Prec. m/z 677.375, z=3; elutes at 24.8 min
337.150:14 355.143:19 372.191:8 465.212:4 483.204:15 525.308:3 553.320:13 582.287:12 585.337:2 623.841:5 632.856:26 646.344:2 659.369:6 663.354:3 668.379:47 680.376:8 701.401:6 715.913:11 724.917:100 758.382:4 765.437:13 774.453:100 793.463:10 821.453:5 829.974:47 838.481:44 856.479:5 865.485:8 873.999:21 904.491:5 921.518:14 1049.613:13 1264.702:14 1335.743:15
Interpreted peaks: 680.38 y(5), 793.46 y(6), 921.52 y(7), 1049.61 y(8), 525.31 y(8)++, 1264.70 y(10), 632.86 y(10)++, 1335.74 y(11), 668.38 y(11)++, 724.92 y(12)++, 774.45 y(13)++, 838.48 y(14)++, 874.00 y(15)++, 582.29 b(6), 663.35 y(5)-NH3, 904.49 y(7)-NH3, 659.37 y(11)-H2O++, 715.91 y(12)-H2O++, 829.97 y(14)-NH3++, 865.49 y(15)-NH3++, 337.15 b(4)-H2O, 465.21 b(5)-H2O, 372.19 ATAQ internal
Match: (pyro)-QATAQVLASQKQLQNKYK
Chance of being right: 0.99
Chemical formula: C89H148N26O28
Theoretical neutral mass: 2029.0956 Da
Explained intensity: 86%
Bond coverage: 10 of 17
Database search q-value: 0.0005
Order taken from the database: Q1-T3, S9-Q10, Q14-K18

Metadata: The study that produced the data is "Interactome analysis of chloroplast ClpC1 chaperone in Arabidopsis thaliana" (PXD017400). Derived from Arabidopsis thaliana. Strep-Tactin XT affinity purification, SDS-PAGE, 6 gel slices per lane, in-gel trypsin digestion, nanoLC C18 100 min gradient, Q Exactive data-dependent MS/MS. enzyme=trypsin. Analysis was carried out on Q Exactive.